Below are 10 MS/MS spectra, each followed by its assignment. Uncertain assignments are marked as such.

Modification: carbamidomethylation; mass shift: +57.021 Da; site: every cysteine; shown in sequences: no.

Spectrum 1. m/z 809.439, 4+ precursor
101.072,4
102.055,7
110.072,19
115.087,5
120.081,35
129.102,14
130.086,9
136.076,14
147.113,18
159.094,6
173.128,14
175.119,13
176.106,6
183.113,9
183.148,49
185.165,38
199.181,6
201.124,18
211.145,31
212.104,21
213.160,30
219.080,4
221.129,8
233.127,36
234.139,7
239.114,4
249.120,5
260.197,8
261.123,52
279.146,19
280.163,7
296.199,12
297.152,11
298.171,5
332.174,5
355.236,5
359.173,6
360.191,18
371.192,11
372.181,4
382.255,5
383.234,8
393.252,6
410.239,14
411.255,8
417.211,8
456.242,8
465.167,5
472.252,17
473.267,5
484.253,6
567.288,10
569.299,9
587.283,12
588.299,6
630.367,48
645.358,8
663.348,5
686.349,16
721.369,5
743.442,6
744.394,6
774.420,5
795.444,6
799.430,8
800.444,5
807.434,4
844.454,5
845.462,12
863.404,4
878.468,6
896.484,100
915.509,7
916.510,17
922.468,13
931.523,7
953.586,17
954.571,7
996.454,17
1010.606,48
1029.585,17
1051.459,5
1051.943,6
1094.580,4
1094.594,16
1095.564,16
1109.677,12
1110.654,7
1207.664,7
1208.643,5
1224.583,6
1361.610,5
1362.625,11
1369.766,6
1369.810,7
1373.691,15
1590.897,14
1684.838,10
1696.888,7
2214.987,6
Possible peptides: {"ISLPLPNFSSLNLRETNLESLPLVDTHSK": "probable"}
Monoisotopic mass: 3233.7296 Da | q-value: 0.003 | Precursor neutral mass: 3233.727 Da
Matched peaks: {"147.113": "y1 +K", "472.252": "y4 +THS", "587.283": "y5 +D", "686.349": "y6 +V", "799.430": "y7 +L", "896.484": "y8 +P", "201.124": "b2 +IS", "129.102": "y1-H2O", "130.086": "y1-NH3", "878.468": "y8-H2O", "183.113": "b2-H2O", "296.199": "b3-H2O", "393.252": "b4-H2O", "173.128": "a2", "359.173": "int(PNF)", "663.348": "int(PLVDTH)", "102.055": "imm(E)", "110.072": "imm(H)", "120.081": "imm(F)"}

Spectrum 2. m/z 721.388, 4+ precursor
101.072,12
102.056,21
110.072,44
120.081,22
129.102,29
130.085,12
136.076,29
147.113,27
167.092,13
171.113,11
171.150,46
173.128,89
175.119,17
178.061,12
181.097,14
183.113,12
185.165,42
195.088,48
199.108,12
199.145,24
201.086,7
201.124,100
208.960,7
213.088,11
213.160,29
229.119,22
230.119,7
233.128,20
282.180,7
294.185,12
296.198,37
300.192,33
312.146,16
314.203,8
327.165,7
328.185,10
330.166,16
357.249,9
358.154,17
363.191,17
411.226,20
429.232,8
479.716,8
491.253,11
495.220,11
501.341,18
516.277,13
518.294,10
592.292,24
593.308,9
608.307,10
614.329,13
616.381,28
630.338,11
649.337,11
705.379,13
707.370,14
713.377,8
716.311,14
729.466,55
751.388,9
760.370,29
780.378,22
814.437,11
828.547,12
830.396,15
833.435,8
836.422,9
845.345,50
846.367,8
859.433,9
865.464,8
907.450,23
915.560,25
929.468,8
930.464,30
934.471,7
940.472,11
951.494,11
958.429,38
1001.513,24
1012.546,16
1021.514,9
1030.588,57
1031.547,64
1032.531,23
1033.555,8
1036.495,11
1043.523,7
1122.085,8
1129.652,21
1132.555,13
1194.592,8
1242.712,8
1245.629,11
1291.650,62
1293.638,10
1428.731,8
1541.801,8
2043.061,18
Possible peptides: {"ISIVVETVYTHVLHPYPTQITQSEK": "confident"}
Monoisotopic mass: 2881.5226 Da | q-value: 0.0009 | Precursor neutral mass: 2881.523 Da
Matched peaks: {"147.113": "y1 +K", "363.191": "y3 +SE", "491.253": "y4 +Q", "592.292": "y5 +T", "705.379": "y6 +I", "833.435": "y7 +Q", "934.471": "y8 +T", "1031.547": "y9 +P", "516.277": "y9++", "1194.592": "y10 +Y", "1291.650": "y11 +P", "1428.731": "y12 +H", "1541.801": "y13 +L", "593.308": "y15+++ +HV", "1021.514": "y17++ +YT", "201.124": "b2 +IS", "314.203": "b3 +I", "129.102": "y1-H2O", "130.085": "y1-NH3", "183.113": "b2-H2O", "296.198": "b3-H2O", "173.128": "a2", "282.180": "int(SIV-H2O)", "300.192": "int(SIV)", "327.165": "int(PTQ)", "328.185": "int(VVE)", "330.166": "int(VET)", "429.232": "int(VVET)", "101.072": "imm(Q)", "102.056": "imm(E)", "110.072": "imm(H)", "136.076": "imm(Y)"}

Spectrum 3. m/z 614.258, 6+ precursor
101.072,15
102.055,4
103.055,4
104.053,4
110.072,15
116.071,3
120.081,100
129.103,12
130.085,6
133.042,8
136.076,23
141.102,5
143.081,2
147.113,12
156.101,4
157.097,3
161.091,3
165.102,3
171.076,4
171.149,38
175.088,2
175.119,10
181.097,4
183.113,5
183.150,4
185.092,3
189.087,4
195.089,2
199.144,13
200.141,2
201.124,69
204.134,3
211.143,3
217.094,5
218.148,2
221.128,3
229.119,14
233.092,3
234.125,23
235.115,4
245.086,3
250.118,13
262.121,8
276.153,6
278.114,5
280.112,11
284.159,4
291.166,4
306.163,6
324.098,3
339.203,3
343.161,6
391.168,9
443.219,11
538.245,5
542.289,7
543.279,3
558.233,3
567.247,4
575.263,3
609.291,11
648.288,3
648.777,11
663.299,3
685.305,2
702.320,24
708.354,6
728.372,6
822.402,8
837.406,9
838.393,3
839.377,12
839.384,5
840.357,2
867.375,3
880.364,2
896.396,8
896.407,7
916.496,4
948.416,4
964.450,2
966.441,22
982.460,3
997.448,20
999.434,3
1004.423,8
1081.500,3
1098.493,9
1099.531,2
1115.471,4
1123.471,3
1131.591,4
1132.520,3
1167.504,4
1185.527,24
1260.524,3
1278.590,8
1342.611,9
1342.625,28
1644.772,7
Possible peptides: {"DLNYCFSGMSDHRYGDGGSTFQSTTGHCVHMR": "probable"}
Monoisotopic mass: 3679.5086 Da | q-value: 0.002 | Precursor neutral mass: 3679.504 Da
Matched peaks: {"175.119": "y1 +R", "306.163": "y2 +M", "443.219": "y3 +H", "542.289": "y4 +V", "702.320": "y5 +C", "839.377": "y6 +H", "896.396": "y7 +G", "997.448": "y8 +T", "1098.493": "y9 +T", "1185.527": "y10 +S", "229.119": "b2 +DL", "343.161": "b3 +N", "1167.504": "y10-H2O", "648.288": "y11-H2O++", "648.777": "y11-NH3++", "201.124": "a2", "161.091": "int(ST-CO)", "171.076": "int(ST-H2O)", "189.087": "int(ST)", "195.089": "int(GH)", "250.118": "int(NY-CO)", "278.114": "int(NY)", "101.072": "imm(Q)", "104.053": "imm(M)", "110.072": "imm(H)", "120.081": "imm(F)", "133.042": "imm(C(cam))", "136.076": "imm(Y)"}

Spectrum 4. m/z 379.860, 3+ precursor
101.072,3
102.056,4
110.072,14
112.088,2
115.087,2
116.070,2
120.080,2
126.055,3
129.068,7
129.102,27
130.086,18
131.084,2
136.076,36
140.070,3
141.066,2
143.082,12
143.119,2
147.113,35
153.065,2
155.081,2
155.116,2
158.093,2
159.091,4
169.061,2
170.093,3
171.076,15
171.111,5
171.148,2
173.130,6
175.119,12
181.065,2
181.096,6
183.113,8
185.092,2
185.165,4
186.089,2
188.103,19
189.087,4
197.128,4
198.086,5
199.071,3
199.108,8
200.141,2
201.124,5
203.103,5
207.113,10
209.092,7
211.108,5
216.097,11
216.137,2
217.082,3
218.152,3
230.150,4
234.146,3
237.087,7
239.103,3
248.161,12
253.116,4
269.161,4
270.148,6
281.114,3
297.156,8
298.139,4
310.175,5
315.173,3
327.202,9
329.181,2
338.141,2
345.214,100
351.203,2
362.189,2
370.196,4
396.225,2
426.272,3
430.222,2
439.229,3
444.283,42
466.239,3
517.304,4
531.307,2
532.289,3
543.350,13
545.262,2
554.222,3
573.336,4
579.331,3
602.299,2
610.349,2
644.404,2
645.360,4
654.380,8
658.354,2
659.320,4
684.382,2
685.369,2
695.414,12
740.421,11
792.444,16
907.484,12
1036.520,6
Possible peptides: {"TEDGRIYQR": "likely"}
Precursor neutral mass: 1136.558 Da
Matched peaks: {"175.119": "y1 +R", "466.239": "y3 +YQ", "579.331": "y4 +I", "792.444": "y6 +GR", "907.484": "y7 +D", "1036.520": "y8 +E", "158.093": "y1-NH3", "203.103": "a2", "101.072": "imm(Q)", "102.056": "imm(E)", "112.088": "imm(R-NH3)", "136.076": "imm(Y)"}

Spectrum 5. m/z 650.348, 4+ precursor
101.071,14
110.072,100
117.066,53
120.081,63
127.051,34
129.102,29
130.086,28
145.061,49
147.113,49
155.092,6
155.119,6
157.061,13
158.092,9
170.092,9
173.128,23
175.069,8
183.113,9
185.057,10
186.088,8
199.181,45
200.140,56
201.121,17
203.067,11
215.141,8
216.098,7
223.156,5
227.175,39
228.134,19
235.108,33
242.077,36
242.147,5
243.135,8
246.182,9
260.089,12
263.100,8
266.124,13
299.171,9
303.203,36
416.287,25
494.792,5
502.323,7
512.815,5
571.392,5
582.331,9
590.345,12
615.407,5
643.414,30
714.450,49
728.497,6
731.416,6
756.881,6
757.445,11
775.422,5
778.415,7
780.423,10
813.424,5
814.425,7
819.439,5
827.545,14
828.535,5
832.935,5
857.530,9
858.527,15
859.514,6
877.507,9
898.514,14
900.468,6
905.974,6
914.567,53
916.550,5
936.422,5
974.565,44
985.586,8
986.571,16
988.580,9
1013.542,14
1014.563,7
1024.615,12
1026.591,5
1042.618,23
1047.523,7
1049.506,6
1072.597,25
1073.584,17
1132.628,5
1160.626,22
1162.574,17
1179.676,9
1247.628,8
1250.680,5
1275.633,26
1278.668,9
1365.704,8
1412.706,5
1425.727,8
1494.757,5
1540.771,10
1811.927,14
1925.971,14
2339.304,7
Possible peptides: {"GSDFDCELRLLIHQSLAGGIIGVK": "confident"}
Monoisotopic mass: 2597.3636 Da | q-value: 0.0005 | Precursor neutral mass: 2597.363 Da
Matched peaks: {"147.113": "y1 +K", "246.182": "y2 +V", "303.203": "y3 +G", "416.287": "y4 +I", "643.414": "y7 +GGI", "714.450": "y8 +A", "827.545": "y9 +L", "914.567": "y10 +S", "1042.618": "y11 +Q", "1179.676": "y12 +H", "590.345": "y12++", "731.416": "y20+++", "2339.304": "y21 +F", "145.061": "b2 +GS", "260.089": "b3 +D", "129.102": "y1-H2O", "130.086": "y1-NH3", "1024.615": "y11-H2O", "512.815": "y11-H2O++", "127.051": "b2-H2O", "242.077": "b3-H2O", "117.066": "a2", "185.057": "int(SD-H2O)", "186.088": "int(AGG)", "199.181": "int(LL-CO)", "203.067": "int(SD)", "215.141": "int(EL-CO)", "216.098": "int(QS)", "227.175": "int(LL)", "228.134": "int(GGI)", "235.108": "int(DF-CO)", "243.135": "int(EL)", "263.100": "int(DF)", "266.124": "int(HQ)", "299.171": "int(LAGG)", "101.071": "imm(Q)", "110.072": "imm(H)", "120.081": "imm(F)"}

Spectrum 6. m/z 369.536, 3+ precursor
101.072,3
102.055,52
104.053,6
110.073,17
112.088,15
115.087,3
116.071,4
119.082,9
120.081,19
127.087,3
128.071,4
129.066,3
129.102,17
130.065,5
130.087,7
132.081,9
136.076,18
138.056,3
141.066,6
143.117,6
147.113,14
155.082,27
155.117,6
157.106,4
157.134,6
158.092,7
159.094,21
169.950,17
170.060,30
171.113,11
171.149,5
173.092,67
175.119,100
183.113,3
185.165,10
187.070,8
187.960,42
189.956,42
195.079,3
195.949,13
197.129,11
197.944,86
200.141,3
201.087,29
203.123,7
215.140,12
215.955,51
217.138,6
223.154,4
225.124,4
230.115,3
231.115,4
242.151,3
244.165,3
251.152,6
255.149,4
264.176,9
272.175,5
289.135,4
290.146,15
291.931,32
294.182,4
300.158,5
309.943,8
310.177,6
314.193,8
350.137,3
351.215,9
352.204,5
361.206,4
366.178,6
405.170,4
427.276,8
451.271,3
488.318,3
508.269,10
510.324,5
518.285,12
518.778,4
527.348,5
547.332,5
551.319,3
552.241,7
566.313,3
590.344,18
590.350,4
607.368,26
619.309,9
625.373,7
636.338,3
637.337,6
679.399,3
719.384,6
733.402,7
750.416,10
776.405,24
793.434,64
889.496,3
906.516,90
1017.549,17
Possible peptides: {"AELGEYIRR": "confident"}
Monoisotopic mass: 1105.5880 Da | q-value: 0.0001 | Precursor neutral mass: 1105.586 Da
Matched peaks: {"175.119": "y1 +R", "607.368": "y4 +YIR", "793.434": "y6 +GE", "906.516": "y7 +L", "518.285": "y8++ +E", "201.087": "b2 +AE", "158.092": "y1-NH3", "314.193": "y2-NH3", "427.276": "y3-NH3", "590.344": "y4-NH3", "719.384": "y5-NH3", "776.405": "y6-NH3", "889.496": "y7-NH3", "1017.549": "y8-H2O", "173.092": "a2", "300.158": "int(ELG)", "350.137": "int(GEY)", "102.055": "imm(E)", "112.088": "imm(R-NH3)", "136.076": "imm(Y)"}

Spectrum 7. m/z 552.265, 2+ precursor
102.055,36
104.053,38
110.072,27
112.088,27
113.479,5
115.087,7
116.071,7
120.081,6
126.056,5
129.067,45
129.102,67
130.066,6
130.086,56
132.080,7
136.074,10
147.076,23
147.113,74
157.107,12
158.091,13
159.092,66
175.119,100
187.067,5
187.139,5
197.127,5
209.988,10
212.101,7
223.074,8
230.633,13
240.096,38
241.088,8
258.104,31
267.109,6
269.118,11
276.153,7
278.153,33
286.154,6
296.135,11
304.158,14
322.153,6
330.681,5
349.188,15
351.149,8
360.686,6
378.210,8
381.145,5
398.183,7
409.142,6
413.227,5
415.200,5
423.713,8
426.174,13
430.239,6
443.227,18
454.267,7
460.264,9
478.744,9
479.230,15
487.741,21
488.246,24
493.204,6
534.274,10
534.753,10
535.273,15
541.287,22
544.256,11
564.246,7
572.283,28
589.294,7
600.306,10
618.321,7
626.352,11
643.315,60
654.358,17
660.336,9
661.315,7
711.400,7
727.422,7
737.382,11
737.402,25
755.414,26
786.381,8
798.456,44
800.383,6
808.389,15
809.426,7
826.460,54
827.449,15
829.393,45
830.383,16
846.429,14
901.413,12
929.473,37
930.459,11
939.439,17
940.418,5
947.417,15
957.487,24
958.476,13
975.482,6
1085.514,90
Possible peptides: {"EQWAERER": "confident"}
Monoisotopic mass: 1102.5156 Da | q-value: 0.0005 | Precursor neutral mass: 1102.515 Da
Matched peaks: {"175.119": "y1 +R", "304.158": "y2 +E", "460.264": "y3 +R", "589.294": "y4 +E", "660.336": "y5 +A", "330.681": "y5++", "846.429": "y6 +W", "423.713": "y6++", "487.741": "y7++ +Q", "258.104": "b2 +EQ", "800.383": "b6", "157.107": "y1-H2O", "158.091": "y1-NH3", "286.154": "y2-H2O", "572.283": "y4-NH3", "643.315": "y5-NH3", "829.393": "y6-NH3", "415.200": "y6-NH3++", "478.744": "y7-H2O++", "479.230": "y7-NH3++", "240.096": "b2-H2O", "426.174": "b3-H2O", "102.055": "a1", "112.088": "imm(R-NH3)", "159.092": "imm(W)", "488.246": "y7++ 13C"}

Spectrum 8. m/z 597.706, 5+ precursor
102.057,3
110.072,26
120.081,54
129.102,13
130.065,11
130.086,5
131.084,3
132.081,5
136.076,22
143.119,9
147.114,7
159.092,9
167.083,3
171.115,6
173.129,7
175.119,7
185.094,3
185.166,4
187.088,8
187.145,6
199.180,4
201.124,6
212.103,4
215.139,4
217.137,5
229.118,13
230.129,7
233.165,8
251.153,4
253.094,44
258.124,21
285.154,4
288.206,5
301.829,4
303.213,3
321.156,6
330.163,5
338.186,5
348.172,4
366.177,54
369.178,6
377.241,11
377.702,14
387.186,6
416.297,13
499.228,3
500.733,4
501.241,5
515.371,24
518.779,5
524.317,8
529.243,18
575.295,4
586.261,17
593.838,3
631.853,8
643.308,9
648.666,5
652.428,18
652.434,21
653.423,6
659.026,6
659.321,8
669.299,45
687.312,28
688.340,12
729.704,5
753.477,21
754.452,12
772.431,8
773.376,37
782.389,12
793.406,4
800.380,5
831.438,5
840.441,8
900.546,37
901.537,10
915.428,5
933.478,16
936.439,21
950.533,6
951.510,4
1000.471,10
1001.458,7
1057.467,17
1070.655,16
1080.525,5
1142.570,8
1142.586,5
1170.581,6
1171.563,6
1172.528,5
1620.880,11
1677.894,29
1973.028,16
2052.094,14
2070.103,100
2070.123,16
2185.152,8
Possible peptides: {"DHLYGTLDPNTREWTDGLFTHVLRK": "confident"}
Monoisotopic mass: 2983.4941 Da | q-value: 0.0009 | Precursor neutral mass: 2983.494 Da
Matched peaks: {"147.114": "y1 +K", "303.213": "y2 +R", "416.297": "y3 +L", "515.371": "y4 +V", "652.428": "y5 +H", "753.477": "y6 +T", "377.241": "y6++", "900.546": "y7 +F", "1070.655": "y9 +GL", "1973.028": "y16", "2070.103": "y17 +P", "2185.152": "y18 +D", "253.094": "b2 +DH", "366.177": "b3 +L", "529.243": "b4 +Y", "586.261": "b5 +G", "687.312": "b6 +T", "800.380": "b7 +L", "915.428": "b8 +D", "129.102": "y1-H2O", "130.086": "y1-NH3", "2052.094": "y17-H2O", "348.172": "b3-H2O", "669.299": "b6-H2O", "782.389": "b7-H2O", "338.186": "a3", "659.321": "a6", "143.119": "int(GL-CO)", "171.115": "int(GL)", "187.145": "int(TL-CO)", "201.124": "int(LD-CO)", "212.103": "int(PN)", "215.139": "int(TL)", "229.118": "int(LD)", "251.153": "int(HL)", "387.186": "int(GTLD)", "501.241": "int(NTRE)", "102.057": "imm(E)", "110.072": "imm(H)", "120.081": "imm(F)", "136.076": "imm(Y)", "159.092": "imm(W)"}

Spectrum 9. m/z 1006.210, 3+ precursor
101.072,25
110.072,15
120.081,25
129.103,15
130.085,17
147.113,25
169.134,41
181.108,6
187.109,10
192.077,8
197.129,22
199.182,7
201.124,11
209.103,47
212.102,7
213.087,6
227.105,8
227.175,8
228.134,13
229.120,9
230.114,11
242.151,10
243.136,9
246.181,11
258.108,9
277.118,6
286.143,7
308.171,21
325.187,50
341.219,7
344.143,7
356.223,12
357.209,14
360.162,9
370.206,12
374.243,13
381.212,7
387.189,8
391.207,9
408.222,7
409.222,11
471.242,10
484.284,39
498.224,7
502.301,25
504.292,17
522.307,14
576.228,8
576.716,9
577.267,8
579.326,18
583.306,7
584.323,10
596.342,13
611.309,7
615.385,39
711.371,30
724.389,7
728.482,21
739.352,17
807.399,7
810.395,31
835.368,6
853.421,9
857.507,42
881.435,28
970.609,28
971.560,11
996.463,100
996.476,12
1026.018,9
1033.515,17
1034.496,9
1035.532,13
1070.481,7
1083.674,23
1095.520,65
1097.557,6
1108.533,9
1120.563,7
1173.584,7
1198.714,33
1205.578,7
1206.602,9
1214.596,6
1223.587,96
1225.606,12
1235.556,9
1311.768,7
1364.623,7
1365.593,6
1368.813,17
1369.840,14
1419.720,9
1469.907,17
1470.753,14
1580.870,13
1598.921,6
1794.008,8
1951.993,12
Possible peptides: {"AHVTLGCAADVQPVQTGLDLLEILQQVK": "confident"}
Monoisotopic mass: 3015.6063 Da | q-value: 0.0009 | Precursor neutral mass: 3015.608 Da
Matched peaks: {"147.113": "y1 +K", "246.181": "y2 +V", "374.243": "y3 +Q", "502.301": "y4 +Q", "615.385": "y5 +L", "857.507": "y7 +EI", "970.609": "y8 +L", "1083.674": "y9 +L", "1198.714": "y10 +D", "1311.768": "y11 +L", "1368.813": "y12 +G", "1794.008": "y16", "209.103": "b2 +AH", "308.171": "b3 +V", "409.222": "b4 +T", "522.307": "b5 +L", "579.326": "b6 +G", "739.352": "b7 +C", "810.395": "b8 +A", "881.435": "b9 +A", "996.463": "b10 +D", "1095.520": "b11 +V", "1223.587": "b12 +Q", "1419.720": "b14 +PV", "853.421": "b17++ +QTG", "129.103": "y1-H2O", "130.085": "y1-NH3", "357.209": "y3-NH3", "243.136": "y4-NH3++", "356.223": "y6-NH3++", "1580.870": "y14-NH3", "391.207": "b4-H2O", "504.292": "b5-H2O", "1205.578": "b12-H2O", "181.108": "a2", "169.134": "int(PV-CO)", "197.129": "int(PV)", "199.182": "int(LL-CO)", "201.124": "int(VT)", "212.102": "int(QT-H2O)", "227.175": "int(LL)", "228.134": "int(VQ)", "229.120": "int(LD)", "230.114": "int(QT)", "242.151": "int(LQ)", "258.108": "int(AAD)", "286.143": "int(ADV)", "325.187": "int(VQP)", "387.189": "int(TGLD)", "596.342": "int(PVQTGL)", "101.072": "imm(Q)", "110.072": "imm(H)"}

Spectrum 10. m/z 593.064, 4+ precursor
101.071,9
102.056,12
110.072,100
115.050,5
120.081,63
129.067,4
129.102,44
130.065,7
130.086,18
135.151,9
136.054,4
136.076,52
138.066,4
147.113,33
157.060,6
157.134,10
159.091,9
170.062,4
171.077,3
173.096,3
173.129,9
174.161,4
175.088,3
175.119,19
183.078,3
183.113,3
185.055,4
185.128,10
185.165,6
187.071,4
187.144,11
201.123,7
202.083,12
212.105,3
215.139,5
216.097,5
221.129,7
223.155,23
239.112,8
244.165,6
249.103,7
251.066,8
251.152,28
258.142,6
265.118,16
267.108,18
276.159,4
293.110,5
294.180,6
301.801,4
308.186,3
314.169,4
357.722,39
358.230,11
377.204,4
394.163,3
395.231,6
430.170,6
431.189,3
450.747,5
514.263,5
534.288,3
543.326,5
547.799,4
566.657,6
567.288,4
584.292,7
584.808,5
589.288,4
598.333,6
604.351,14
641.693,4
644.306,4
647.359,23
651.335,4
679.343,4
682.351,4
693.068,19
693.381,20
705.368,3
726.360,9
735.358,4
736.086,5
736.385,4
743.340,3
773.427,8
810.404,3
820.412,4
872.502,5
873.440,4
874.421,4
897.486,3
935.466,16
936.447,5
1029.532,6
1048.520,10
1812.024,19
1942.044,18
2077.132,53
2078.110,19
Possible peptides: {"YEHELALRQTVEADVNGLRR": "confident"}
Monoisotopic mass: 2368.2248 Da | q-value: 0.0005 | Precursor neutral mass: 2368.227 Da
Matched peaks: {"175.119": "y1 +R", "308.186": "y5++", "357.722": "y6++ +V", "450.747": "y8++ +AD", "1029.532": "y9 +E", "566.657": "y15+++", "604.351": "y16+++ +L", "647.359": "y17+++ +E", "2077.132": "y18 +H", "293.110": "b2 +YE", "430.170": "b3 +H", "743.340": "b6 +ELA", "735.358": "b12++", "514.263": "b13+++ +A", "598.333": "y5-NH3", "897.486": "y16-NH3++", "726.360": "b12-H2O++", "265.118": "a2", "314.169": "int(ELA)", "101.071": "imm(Q)", "102.056": "imm(E)", "110.072": "imm(H)", "136.076": "imm(Y)"}

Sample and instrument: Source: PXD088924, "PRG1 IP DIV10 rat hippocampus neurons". The sample was sourced from Rattus norvegicus. Digested with trypsin. What were the spectra measured on? Q Exactive HF-X. The peak lists were processed by MaxQuant, which moves fragments of known charge to their 1+ m/z.